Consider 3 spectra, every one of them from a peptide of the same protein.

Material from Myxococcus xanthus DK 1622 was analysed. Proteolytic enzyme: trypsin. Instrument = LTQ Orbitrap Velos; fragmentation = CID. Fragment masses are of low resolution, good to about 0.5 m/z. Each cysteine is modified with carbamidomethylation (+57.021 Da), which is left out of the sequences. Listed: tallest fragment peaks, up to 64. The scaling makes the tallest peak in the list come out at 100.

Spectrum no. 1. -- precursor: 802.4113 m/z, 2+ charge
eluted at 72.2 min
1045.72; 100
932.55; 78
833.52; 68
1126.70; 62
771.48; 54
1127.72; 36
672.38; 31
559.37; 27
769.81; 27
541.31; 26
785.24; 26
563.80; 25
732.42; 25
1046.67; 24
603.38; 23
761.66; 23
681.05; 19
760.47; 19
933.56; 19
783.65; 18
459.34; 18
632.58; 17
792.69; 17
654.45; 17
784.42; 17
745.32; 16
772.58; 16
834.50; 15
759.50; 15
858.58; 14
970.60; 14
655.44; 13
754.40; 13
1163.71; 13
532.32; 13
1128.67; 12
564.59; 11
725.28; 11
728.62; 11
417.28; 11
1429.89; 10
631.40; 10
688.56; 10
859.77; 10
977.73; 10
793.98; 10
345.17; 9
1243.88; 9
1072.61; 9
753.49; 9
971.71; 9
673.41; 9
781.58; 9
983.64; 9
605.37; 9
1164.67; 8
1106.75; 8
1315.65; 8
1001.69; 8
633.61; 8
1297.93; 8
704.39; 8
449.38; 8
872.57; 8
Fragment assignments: y3 +LER 417.28 | y4 +D 532.32 | y5 +A 603.38 | y6 +E 732.42 | y7 +T 833.52 | y8 +V 932.55 | y9 +I 1045.72 | b3 +SEQ 345.17 | b5 +TL 559.37 | b6 +I 672.38 | b7 +V 771.48 | b8 +T 872.57 | b9 +E 1001.69 | b10 +A 1072.61 | b13 +DLE 1429.89 | b5-H2O 541.31 | b6-H2O 654.45 | b7-H2O 753.49 | b7-NH3 754.40 | b9-H2O 983.64 | b6 M+1 673.41 | b7 M+1 772.58 | y7 M+1 834.50 | y8 M+1 933.56 | y9 M+1 1046.67
Rank 1: SEQTLIVTEADLER
Confidence in the match: 99%

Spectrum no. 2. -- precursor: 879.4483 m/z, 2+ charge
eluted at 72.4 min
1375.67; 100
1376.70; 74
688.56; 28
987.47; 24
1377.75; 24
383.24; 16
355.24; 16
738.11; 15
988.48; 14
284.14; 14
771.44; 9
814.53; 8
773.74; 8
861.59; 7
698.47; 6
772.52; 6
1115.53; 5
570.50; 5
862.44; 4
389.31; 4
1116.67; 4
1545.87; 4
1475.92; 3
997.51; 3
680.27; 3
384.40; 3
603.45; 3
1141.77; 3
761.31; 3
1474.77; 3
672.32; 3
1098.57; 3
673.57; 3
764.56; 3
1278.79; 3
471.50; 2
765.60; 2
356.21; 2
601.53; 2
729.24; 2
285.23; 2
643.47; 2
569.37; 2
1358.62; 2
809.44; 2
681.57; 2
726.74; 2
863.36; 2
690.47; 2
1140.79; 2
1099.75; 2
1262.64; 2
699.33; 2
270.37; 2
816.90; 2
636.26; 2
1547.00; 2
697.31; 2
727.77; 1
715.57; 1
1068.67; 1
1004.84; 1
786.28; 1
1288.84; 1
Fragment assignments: y5 603.45 | y7 +AS 761.31 | y9 +PE 987.47 | y10 +Q 1115.53 | y12 +PY 1375.67 | y12++ 688.56 | y13 +V 1474.77 | y13++ 738.11 | y14 +A 1545.87 | b3 +IVA 284.14 | b4 +V 383.24 | b6 +PY 643.47 | b7 +Q 771.44 | b9 +PE 997.51 | b10 +A 1068.67 | y6-H2O 672.32 | y10-NH3 1098.57 | y12-NH3 1358.62 | a4 355.24 | b4 M+1 384.40 | y9 M+1 988.48 | y10-NH3 M+1 1099.75 | y10 M+1 1116.67 | y12 M+1 1376.70 | y14 M+1 1547.00
Rank 1: IVAVPYQPEASGHYNL
Confidence in the match: 99%

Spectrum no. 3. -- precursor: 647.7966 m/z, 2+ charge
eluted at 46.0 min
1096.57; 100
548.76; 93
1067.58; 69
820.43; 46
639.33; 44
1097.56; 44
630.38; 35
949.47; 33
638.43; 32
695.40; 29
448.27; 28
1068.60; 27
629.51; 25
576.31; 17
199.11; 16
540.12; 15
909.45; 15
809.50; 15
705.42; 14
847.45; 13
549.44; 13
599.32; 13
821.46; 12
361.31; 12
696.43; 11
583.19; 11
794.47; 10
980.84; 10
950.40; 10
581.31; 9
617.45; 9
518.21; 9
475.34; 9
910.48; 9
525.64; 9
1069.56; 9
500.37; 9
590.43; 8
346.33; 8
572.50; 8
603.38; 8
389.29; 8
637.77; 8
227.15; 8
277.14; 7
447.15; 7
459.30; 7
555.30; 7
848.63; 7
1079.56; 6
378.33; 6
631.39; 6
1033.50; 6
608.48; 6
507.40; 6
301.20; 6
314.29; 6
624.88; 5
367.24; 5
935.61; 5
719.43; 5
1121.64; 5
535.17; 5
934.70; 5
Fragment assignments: y3 +GER 361.31 | y4 +S 448.27 | y5 +Q 576.31 | y6 +E 705.42 | y7 +D 820.43 | y8 +E 949.47 | y9 +F 1096.57 | y9++ 548.76 | b2 +VV 199.11 | b3 +F 346.33 | b4 +E 475.34 | b5 +D 590.43 | b6 +E 719.43 | b7 +Q 847.45 | y9-NH3 1079.56 | prec-H2O++ 638.43 | y7 M+1 821.46 | b7 M+1 848.63 | y8 M+1 950.40 | y9 M+1 1097.56
Rank 1: VVFEDEQSGER
Confidence in the match: 99%

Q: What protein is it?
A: Regulator of nucleoside diphosphate kinase (rnk, Q1D5H4).

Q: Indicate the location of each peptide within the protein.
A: SEQTLIVTEADLER (3-16), VVFEDEQSGER (62-72), IVAVPYQPEASGHYNL (123-138).

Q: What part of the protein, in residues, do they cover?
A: Coverage: 41 of 138 residues, 30%.